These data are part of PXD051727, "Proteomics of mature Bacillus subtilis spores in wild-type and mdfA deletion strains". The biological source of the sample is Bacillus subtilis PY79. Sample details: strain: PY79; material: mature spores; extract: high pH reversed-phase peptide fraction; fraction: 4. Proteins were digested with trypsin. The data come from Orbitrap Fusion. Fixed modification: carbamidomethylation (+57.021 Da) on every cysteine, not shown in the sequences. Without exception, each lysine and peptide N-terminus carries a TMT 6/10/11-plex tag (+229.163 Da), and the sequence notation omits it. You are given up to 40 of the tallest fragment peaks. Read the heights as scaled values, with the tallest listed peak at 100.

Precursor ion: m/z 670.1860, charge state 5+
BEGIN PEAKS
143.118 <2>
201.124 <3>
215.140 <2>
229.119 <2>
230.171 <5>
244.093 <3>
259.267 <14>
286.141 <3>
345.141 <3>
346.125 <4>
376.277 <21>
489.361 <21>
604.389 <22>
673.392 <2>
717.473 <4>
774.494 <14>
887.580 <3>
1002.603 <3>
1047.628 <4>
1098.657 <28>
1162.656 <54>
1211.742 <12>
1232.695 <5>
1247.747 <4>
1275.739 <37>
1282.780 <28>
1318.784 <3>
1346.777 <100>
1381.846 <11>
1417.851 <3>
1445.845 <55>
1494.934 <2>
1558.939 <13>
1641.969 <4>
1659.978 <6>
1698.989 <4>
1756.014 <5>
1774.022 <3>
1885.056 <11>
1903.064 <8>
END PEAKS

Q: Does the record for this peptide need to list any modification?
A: Yes; oxidation on M3.

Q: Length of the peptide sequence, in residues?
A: Residues: 25.

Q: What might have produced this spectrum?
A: KAM[+15.9949]LEDIAVLTGGEVITEDLGLDLK 99%

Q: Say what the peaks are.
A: internal-DI-CO at 201.124 | internal-LT at 215.140 | internal-DI at 229.119 | tag ion at 230.171 | internal-GGE at 244.093 | internal-GEV at 286.141 | internal-TGGE at 345.141 | internal-TED at 346.125 | y1 at 376.277 | y2 at 489.361 | y3 at 604.389 | y10²⁺ at 673.392 | y4 at 717.473 | y5 at 774.494 | y6 at 887.580 | y7 at 1002.603 | b5 at 1047.628 | b6-CH4SO at 1098.657 | b6 at 1162.656 | b7-CH4SO at 1211.742 | y9 at 1232.695 | a7 at 1247.747 | b7 at 1275.739 | b8-CH4SO at 1282.780 | a8 at 1318.784 | b8 at 1346.777 | b9-CH4SO at 1381.846 | a9 at 1417.851 | b9 at 1445.845 | b10-CH4SO at 1494.934 | b10 at 1558.939 | b11-H2O at 1641.969 | b11 at 1659.978 | b12-H2O at 1698.989 | b13-H2O at 1756.014 | b13 at 1774.022 | b14-H2O at 1885.056 | b14 at 1903.064

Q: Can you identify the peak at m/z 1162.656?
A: You are looking at b6 at m/z 1162.656, which corresponds to the first 6 residues (KAMLED), charge 1+.

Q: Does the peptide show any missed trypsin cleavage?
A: The enzyme failed to cut after K1, giving a count of 1.

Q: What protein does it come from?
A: Chaperonin GroEL (groEL, P28598), residues 284 to 308.